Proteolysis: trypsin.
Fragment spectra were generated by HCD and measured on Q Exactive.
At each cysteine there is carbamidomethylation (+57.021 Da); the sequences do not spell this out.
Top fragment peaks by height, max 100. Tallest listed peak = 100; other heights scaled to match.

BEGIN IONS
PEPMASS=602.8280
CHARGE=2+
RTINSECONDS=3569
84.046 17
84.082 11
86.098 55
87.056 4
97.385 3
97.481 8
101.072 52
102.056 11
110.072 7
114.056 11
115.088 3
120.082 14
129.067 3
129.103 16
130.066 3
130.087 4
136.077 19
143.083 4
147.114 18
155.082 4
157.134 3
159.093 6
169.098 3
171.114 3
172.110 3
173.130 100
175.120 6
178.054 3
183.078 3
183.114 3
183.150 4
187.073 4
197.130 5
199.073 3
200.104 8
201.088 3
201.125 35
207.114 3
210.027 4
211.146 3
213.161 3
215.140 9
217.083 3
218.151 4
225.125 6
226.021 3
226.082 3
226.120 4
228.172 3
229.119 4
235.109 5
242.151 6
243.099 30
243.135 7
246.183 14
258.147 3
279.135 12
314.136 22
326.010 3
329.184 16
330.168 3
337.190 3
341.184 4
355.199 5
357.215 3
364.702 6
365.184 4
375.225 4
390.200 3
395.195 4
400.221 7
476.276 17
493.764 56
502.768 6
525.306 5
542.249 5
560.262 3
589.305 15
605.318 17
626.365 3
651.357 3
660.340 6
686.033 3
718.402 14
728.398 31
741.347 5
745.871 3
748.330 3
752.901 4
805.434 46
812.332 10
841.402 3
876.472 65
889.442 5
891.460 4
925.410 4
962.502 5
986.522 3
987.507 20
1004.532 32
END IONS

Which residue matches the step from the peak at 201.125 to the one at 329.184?
Taking the difference yields 128.059, in agreement with glutamine (Q), residue mass 128.059.

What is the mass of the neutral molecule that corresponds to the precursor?
Neutral mass: 1203.641 Da; formula: (m/z − 1.00728) × 2.

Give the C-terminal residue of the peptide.
K (lysine).

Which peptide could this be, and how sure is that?
SLQASLETEVK (very high)

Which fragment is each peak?
immonium E-18 84.05 | immonium K-17 84.08 | immonium L/I 86.10 | immonium Q 101.07 | immonium E 102.06 | y1-18 129.10 | y1-17 130.09 | y1 147.11 | internal-QA-28 172.11 | a2 173.13 | b2-18 183.11 | internal-QA 200.10 | b2 201.13 | internal-LE-28 215.14 | internal-LE-18 225.13 | y2-18 228.17 | internal-EV 229.12 | internal-LQ 242.15 | internal-LE 243.14 | y2 246.18 | b3 329.18 | internal-SLE 330.17 | y3-18 357.22 | y3 375.23 | b4 400.22 | y4 476.28 | y9-18^2 493.76 | y9^2 502.77 | y5 605.32 | y6 718.40 | y7 805.43 | y8 876.47 | y9-18 986.52 | y9-17 987.51 | y9 1004.53

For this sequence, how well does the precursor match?
Taking 602.8246 as the calculated m/z, the error equals +5.6 ppm.

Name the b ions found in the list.
b2, b3 and b4.